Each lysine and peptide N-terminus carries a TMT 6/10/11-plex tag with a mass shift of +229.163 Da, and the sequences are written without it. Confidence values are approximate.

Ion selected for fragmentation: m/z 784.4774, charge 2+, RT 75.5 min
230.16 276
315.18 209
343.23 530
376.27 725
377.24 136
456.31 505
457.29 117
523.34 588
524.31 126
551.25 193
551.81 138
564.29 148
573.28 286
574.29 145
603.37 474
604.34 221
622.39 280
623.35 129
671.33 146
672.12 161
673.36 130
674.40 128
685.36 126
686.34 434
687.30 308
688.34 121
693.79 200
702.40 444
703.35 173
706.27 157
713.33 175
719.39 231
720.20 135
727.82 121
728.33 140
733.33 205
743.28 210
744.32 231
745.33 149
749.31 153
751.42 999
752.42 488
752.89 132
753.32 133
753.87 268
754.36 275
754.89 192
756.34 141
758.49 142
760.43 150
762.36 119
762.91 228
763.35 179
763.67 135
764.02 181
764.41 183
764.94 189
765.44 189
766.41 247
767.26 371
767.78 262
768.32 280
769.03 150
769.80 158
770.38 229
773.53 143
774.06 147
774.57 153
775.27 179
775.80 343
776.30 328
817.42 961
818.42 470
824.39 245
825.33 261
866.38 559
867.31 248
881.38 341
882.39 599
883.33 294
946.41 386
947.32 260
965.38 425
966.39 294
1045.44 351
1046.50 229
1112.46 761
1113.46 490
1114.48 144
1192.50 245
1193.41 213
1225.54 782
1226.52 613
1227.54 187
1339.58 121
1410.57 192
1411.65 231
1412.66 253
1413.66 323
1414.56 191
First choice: IIFVDEVFK - 99%
Modifications: only the fixed ones; Formula: C71[13C]8H124N12[15N]2O18; Precursor mass error: -1.6 ppm; Bond coverage: 8 of 8; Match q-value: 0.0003; Protein: E3 ubiquitin-protein ligase UHRF1 (UHRF1, Q96T88); Location: 271-279; Protein's organism: Homo sapiens; Neutral mass: 1566.940 Da
Ion assignments:
a1: 315.18
b1: 343.23
y1: 376.27
y1 isotope: 377.24
b2: 456.31
b2 isotope: 457.29
y2: 523.34
y2 isotope: 524.31
b3: 603.37
y3: 622.39
y3 isotope: 623.35
b4: 702.40
b4 isotope: 703.35
y4-H2O: 733.33
y4: 751.42
y4 isotope: 752.42
p-H2O²⁺: 775.80
b5: 817.42
b5 isotope: 818.42
y5: 866.38
y5 isotope: 867.31
b6: 946.41
b6 isotope: 947.32
y6: 965.38
y6 isotope: 966.39
b7: 1045.44
b7 isotope: 1046.50
y7: 1112.46
y7 isotope: 1113.46
b8: 1192.50
b8 isotope: 1193.41
y8: 1225.54
y8 isotope: 1226.52

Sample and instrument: The sample is from Homo sapiens. TMT-labelled desalted peptides; nanoAcquity C18 trap and BEH C18 column, 120 min acetonitrile gradient; Orbitrap Fusion, HCD top-20 with oxonium-ion-triggered EThcD. Proteolytic enzyme: trypsin. The measurements used LTQ Orbitrap as the mass spectrometer and CID for fragmentation. Expect fragment mass errors of up to 0.5 m/z.